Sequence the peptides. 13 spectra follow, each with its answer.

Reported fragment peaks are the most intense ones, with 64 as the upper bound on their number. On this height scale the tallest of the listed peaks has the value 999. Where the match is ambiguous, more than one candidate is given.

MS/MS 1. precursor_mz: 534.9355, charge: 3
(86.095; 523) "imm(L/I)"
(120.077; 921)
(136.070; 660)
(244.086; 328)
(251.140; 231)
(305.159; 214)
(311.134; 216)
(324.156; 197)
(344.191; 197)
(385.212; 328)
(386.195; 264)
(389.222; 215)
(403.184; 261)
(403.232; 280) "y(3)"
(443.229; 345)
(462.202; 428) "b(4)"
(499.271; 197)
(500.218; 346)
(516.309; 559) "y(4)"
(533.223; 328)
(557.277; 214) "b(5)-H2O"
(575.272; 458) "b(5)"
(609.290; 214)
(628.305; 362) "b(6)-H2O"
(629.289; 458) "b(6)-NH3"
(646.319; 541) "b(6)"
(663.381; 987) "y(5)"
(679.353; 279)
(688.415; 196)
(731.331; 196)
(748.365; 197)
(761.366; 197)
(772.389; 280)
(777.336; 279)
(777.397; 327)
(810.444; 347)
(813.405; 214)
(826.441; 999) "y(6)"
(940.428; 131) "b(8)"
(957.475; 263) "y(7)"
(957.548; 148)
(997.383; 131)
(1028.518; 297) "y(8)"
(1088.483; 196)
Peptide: DQFALAMYFIQQK
Confidence in the match: 99%
PTMs: none
Molecular formula: C75H111N17O20S
Share of listed intensity explained: 43%
Bonds covered: 7 of 12
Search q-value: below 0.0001
Species: Homo sapiens

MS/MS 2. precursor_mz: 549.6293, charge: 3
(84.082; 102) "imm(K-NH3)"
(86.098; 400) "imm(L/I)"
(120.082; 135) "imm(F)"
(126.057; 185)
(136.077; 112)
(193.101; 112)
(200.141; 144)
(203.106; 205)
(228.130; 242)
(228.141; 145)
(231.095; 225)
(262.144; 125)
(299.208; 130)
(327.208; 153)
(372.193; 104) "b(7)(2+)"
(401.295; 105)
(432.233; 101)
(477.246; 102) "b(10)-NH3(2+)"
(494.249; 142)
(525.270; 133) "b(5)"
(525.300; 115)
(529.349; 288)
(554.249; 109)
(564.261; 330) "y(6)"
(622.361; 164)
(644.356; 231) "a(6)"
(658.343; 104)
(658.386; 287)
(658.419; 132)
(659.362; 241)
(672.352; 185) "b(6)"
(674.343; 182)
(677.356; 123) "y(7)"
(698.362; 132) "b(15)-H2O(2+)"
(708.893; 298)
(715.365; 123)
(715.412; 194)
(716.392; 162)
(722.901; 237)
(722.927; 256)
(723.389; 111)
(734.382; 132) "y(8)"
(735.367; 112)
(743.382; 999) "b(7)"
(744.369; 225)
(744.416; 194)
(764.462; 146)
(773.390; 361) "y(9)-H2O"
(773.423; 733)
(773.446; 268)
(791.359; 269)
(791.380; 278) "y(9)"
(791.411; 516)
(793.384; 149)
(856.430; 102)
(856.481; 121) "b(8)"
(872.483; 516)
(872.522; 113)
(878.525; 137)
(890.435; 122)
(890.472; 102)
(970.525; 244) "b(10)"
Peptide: RDVPGFAIGGLSGGESK
Confidence in the match: 90%
PTMs: none
Molecular formula: C71H115N21O24
Share of listed intensity explained: 32%
Bonds covered: 7 of 16
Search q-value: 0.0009
Species: Homo sapiens

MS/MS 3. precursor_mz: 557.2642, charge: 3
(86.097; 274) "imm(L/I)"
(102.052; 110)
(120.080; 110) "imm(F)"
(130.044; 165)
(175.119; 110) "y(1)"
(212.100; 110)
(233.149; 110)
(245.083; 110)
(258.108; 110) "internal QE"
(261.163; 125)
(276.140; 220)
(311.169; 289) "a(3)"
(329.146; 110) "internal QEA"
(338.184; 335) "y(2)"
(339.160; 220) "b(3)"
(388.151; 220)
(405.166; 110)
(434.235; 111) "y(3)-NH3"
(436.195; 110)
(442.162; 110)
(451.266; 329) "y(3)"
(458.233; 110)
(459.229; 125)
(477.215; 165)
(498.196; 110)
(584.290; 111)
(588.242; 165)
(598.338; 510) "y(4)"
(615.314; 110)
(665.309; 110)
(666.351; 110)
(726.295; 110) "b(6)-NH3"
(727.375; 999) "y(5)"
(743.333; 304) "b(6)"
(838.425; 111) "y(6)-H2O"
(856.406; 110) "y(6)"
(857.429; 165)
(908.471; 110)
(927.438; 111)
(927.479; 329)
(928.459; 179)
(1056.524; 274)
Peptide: [Gln->pyro-Glu]-QNLFQEAEEFLYR
Confidence in the match: 99%
PTMs: cyclisation to pyroglutamate on the N-terminus
Molecular formula: C77H108N18O24
Share of listed intensity explained: 52%
Bonds covered: 8 of 12
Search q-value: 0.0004
Species: Homo sapiens

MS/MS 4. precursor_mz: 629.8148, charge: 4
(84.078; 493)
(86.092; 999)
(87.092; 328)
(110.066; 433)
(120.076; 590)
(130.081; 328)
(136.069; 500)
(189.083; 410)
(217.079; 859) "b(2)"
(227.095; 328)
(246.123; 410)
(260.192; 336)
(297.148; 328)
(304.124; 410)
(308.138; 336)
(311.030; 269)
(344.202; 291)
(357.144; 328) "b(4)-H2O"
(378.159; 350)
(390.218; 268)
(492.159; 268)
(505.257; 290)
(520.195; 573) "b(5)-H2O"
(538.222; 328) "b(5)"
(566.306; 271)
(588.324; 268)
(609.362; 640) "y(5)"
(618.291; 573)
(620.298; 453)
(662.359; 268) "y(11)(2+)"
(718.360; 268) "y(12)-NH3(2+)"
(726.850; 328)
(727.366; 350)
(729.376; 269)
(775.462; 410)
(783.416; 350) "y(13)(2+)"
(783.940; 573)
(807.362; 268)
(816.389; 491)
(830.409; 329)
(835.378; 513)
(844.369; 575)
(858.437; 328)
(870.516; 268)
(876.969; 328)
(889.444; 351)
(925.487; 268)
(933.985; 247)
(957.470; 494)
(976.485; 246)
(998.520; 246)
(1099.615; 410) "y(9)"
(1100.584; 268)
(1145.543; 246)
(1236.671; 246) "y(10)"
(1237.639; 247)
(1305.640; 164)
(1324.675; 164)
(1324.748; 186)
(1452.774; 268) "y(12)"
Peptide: SEGTYLNSVIESHTEFIFTTIK
Confidence in the match: 90%
PTMs: none
Molecular formula: C114H174N26O38
Share of listed intensity explained: 20%
Bonds covered: 8 of 21
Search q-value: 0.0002
Species: Homo sapiens

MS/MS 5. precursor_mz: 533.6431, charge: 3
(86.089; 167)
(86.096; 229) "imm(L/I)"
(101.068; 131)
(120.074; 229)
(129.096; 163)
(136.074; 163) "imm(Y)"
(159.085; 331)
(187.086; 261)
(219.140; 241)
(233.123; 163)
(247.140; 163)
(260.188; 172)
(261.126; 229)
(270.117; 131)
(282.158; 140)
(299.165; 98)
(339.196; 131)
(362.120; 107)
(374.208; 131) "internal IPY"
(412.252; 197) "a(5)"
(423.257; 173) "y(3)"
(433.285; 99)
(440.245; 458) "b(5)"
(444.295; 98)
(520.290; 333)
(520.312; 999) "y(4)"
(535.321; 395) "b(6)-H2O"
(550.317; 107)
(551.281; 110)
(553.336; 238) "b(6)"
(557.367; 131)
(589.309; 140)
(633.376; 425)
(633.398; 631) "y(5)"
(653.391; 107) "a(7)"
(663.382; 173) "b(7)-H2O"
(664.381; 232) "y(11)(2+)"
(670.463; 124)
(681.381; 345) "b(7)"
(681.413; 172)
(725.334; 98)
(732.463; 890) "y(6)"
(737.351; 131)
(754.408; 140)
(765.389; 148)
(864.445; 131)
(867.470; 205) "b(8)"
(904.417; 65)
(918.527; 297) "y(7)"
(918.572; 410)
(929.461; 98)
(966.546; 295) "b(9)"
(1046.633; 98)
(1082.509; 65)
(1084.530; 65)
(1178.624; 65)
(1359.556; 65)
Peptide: LTGPALQWVIPYIK
Confidence in the match: 99%
PTMs: none
Molecular formula: C79H123N17O18
Share of listed intensity explained: 50%
Bonds covered: 8 of 13
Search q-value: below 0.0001

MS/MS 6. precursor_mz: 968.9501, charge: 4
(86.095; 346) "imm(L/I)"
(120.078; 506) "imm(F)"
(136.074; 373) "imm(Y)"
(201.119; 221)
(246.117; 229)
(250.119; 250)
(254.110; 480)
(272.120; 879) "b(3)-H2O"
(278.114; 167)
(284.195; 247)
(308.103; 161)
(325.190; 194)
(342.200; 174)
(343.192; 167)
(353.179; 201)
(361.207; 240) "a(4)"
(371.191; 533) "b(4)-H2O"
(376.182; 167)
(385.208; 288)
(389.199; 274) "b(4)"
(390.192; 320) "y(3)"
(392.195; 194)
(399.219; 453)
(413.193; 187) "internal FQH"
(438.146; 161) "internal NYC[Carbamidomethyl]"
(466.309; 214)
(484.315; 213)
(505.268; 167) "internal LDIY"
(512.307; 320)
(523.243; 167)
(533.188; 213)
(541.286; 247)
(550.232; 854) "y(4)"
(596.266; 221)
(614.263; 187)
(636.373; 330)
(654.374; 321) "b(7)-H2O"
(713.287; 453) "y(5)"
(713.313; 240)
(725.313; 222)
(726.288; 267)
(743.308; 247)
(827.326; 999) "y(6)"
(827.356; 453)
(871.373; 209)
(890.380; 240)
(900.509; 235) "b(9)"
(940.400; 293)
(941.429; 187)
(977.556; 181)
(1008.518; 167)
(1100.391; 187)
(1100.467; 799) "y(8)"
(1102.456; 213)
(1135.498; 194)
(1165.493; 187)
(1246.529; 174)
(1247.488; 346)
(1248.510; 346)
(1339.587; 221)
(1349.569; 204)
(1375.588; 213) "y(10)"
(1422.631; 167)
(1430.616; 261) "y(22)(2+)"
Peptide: STTVLGLLDIYGFEVFQHNSFEQFC[Carbamidomethyl]INYC[Carbamidomethyl]NEK
Confidence in the match: 90%
PTMs: carbamidomethylation on C25 and carbamidomethylation on C29
Molecular formula: C175H254N42O54S2
Share of listed intensity explained: 43%
Bonds covered: 9 of 31
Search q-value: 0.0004
Species: Homo sapiens

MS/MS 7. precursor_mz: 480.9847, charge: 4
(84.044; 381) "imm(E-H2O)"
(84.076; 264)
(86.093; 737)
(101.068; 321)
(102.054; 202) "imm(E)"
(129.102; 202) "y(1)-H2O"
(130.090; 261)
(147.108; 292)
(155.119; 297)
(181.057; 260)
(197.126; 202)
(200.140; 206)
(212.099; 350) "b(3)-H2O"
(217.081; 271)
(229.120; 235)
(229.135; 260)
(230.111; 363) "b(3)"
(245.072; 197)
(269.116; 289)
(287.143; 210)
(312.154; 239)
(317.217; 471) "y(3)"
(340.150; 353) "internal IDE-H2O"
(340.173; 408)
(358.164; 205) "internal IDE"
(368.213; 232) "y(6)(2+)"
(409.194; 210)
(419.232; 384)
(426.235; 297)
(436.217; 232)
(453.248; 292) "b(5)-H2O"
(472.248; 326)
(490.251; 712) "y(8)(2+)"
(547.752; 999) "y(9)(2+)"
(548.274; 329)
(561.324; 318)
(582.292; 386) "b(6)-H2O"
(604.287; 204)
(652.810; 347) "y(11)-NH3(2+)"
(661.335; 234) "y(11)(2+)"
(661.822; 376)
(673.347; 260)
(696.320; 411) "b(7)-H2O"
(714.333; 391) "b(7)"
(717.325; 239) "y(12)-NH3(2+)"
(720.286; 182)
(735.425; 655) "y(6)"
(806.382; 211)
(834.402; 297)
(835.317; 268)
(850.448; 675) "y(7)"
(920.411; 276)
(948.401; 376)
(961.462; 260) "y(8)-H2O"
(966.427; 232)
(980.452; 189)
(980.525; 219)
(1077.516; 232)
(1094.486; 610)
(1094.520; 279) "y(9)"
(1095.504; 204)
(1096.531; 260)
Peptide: AGTQIENIDEDFRDGLK
Confidence in the match: 99%
PTMs: none
Molecular formula: C81H129N23O31
Share of listed intensity explained: 43%
Bonds covered: 8 of 16
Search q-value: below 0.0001
Species: Homo sapiens

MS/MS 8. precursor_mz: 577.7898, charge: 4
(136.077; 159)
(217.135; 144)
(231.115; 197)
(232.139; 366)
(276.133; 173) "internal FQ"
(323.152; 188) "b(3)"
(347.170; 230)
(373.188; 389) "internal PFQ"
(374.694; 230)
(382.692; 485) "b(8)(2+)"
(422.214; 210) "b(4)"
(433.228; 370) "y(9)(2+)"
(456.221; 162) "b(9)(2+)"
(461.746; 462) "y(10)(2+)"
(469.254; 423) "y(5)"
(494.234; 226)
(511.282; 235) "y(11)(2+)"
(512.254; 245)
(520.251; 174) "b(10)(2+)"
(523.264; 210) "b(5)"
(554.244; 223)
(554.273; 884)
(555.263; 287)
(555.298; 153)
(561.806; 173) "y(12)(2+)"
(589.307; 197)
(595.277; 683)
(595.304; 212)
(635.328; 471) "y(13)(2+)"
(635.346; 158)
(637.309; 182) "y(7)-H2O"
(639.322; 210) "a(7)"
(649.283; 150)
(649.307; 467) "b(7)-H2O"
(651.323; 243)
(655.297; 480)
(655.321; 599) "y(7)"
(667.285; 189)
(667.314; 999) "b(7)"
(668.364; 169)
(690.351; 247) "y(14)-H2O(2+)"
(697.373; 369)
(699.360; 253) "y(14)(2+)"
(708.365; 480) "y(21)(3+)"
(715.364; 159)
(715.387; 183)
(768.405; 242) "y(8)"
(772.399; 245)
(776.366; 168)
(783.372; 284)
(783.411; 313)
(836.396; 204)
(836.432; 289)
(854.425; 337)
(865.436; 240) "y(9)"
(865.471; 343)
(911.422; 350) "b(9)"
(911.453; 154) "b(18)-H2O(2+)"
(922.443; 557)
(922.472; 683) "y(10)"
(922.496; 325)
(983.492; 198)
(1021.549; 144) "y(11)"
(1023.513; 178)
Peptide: GQHVTGSPFQFTVGPLGEGGAHK
Confidence in the match: 99%
PTMs: none
Molecular formula: C103H154N30O31
Share of listed intensity explained: 48%
Bonds covered: 15 of 22
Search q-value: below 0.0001
Species: Homo sapiens

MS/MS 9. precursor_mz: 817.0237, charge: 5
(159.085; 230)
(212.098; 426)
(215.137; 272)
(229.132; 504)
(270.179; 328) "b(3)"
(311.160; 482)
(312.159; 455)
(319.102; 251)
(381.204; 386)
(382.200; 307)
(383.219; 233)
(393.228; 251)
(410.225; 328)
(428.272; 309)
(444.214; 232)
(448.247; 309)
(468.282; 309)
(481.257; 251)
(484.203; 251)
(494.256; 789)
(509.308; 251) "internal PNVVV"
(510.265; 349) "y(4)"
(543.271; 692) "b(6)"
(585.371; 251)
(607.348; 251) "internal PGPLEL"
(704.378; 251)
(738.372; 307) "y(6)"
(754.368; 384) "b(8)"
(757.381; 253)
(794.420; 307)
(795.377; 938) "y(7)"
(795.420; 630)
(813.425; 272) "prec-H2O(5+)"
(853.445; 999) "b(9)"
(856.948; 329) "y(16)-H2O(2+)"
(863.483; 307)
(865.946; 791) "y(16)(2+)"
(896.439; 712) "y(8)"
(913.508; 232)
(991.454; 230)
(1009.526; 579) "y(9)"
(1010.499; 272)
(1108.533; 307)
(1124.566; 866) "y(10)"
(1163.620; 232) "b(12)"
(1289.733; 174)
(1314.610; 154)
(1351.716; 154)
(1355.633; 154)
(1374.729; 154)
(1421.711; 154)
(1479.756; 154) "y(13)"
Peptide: VAVSADPNVPNVVVTGLTLVC[Carbamidomethyl]SSAPGPLELDLTGDLESFK
Confidence in the match: 90%
PTMs: carbamidomethylation on C21
Molecular formula: C180H294N44O61S
Share of listed intensity explained: 44%
Bonds covered: 13 of 39
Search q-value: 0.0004
Species: Homo sapiens

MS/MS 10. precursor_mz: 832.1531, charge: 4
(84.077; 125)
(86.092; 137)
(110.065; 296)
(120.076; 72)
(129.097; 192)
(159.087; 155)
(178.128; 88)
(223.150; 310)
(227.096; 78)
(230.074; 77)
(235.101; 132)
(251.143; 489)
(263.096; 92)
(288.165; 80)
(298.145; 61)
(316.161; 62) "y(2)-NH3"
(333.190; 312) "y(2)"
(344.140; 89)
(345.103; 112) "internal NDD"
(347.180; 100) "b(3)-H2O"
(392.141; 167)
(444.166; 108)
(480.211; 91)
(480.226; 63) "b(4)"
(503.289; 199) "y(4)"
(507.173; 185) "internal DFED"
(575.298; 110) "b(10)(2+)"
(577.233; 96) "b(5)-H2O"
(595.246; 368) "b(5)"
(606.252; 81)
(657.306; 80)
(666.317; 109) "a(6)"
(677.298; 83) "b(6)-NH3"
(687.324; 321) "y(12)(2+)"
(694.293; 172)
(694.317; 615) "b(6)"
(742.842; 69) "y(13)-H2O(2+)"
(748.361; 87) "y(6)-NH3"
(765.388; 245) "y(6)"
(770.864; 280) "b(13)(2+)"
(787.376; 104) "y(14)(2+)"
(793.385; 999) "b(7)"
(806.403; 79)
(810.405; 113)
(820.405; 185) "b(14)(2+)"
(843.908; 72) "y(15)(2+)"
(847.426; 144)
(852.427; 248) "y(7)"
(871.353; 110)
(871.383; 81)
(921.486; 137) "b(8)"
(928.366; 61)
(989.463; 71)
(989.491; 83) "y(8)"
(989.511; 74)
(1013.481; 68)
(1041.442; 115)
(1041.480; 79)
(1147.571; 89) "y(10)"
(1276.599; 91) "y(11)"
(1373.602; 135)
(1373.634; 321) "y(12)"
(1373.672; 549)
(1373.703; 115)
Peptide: HLNDDVVKIDFEDVIAEPEGTHSFDGIWK
Confidence in the match: 99%
PTMs: none
Molecular formula: C150H221N37O49
Share of listed intensity explained: 54%
Bonds covered: 17 of 28
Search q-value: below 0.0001
Species: Homo sapiens

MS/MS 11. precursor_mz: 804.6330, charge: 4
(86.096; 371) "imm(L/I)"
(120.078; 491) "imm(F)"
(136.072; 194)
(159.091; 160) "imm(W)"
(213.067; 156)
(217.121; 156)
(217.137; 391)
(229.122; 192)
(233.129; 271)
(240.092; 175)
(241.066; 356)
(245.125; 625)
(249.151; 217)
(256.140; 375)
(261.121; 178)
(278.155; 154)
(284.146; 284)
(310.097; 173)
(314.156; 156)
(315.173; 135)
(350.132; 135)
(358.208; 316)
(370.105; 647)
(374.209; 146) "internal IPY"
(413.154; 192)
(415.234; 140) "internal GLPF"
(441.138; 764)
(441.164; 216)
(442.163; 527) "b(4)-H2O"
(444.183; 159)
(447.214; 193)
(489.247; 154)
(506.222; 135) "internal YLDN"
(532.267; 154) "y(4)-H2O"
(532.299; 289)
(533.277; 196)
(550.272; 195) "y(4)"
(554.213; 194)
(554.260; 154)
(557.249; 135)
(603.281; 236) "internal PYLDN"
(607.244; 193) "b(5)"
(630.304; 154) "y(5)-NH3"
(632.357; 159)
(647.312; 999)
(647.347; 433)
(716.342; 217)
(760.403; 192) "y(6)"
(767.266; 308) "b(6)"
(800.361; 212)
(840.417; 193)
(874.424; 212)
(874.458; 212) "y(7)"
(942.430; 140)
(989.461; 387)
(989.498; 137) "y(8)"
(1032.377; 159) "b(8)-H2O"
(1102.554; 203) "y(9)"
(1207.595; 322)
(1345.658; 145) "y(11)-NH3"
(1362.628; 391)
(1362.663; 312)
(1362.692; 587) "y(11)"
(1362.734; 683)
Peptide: EQSDFC[Carbamidomethyl]PWYIGLPFIPYLDNLPNFNR
Confidence in the match: 90%
PTMs: carbamidomethylation on C6
Molecular formula: C152H211N35O41S
Share of listed intensity explained: 28%
Bonds covered: 8 of 25
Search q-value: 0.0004
Species: Homo sapiens

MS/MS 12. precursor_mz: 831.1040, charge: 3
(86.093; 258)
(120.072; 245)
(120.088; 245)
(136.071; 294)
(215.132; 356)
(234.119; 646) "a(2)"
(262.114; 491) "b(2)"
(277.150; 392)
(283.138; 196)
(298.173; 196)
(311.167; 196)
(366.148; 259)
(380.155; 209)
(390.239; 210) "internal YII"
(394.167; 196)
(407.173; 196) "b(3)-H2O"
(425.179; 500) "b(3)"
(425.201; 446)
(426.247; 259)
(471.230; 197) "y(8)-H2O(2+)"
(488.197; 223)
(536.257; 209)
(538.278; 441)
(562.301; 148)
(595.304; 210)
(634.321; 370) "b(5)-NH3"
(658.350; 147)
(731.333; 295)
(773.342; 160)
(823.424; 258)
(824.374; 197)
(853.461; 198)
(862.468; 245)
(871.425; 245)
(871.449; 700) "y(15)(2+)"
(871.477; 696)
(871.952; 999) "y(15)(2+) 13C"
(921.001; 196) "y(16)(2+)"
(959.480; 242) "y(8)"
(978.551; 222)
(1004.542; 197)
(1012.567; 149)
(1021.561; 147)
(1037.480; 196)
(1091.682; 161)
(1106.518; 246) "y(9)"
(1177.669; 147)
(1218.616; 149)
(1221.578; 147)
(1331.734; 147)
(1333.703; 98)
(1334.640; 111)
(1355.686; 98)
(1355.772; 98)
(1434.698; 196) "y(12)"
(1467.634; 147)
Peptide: NFYIIVPPLTLNFVEHSISC[Carbamidomethyl]K
Confidence in the match: 90%
PTMs: carbamidomethylation on C20
Molecular formula: C117H179N27O31S
Share of listed intensity explained: 35%
Bonds covered: 7 of 20
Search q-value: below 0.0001
Species: Homo sapiens

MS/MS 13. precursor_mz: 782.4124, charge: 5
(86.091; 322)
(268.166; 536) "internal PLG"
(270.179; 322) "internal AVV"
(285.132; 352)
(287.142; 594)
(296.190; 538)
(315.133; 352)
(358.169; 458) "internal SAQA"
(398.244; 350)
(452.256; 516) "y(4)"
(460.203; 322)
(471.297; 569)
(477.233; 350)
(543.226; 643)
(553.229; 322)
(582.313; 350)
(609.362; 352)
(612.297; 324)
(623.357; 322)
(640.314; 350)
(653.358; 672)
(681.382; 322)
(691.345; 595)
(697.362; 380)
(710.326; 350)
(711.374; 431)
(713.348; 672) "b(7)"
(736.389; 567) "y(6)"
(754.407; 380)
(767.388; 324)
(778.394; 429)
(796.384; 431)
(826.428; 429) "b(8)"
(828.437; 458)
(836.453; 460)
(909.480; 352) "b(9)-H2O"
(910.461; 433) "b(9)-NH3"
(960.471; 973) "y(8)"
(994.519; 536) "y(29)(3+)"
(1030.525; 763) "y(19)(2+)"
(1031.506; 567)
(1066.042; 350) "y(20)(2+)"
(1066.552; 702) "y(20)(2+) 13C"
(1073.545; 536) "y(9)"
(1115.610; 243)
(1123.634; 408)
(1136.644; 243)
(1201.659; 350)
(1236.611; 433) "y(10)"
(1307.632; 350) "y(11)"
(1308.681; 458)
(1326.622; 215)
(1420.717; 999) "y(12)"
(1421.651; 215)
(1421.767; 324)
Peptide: VAENELGITPVVSAQAVVAGSDPLGLIAYLSHFHSAFK
Confidence in the match: 90%
PTMs: none
Molecular formula: C179H279N45O53
Share of listed intensity explained: 40%
Bonds covered: 12 of 37
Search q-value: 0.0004
Species: Homo sapiens

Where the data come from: Source species: Homo sapiens. Tryptic digest of 4 µg cell lysate injected directly on a 2 m, 100 µm i.d. monolithic silica C18 capillary column; 8 h gradient at 500 nL/min; TripleTOF 5600; UniProt search, 1% FDR. Proteolysis: trypsin. Instrument | TripleTOF 5600.